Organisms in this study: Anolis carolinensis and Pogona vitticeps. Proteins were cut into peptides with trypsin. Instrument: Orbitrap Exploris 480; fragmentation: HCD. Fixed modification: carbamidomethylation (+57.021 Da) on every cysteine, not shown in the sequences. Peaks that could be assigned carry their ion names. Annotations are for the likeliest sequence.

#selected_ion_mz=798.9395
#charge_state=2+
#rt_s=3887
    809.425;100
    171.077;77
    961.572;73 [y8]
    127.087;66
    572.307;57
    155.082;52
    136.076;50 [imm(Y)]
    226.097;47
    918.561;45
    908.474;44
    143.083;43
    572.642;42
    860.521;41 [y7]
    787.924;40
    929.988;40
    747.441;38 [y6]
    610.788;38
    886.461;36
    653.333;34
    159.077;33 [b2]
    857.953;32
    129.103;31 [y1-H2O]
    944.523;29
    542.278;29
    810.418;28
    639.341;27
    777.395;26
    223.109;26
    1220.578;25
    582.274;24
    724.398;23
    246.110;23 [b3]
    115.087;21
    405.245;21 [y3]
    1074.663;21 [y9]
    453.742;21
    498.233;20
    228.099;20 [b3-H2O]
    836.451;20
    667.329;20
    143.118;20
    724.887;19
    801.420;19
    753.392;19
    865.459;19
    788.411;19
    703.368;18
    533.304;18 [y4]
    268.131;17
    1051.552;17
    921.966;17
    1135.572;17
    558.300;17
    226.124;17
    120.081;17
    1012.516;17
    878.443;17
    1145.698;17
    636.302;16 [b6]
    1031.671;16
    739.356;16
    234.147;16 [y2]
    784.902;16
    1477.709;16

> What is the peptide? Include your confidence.
1. SASYNLTLTLQK(carb)SK 90%

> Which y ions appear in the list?
y2, y3, y4, y6, y7, y8 and y9.

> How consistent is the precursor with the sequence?
The deviation from the calculated m/z of 798.9332 is +7.9 ppm.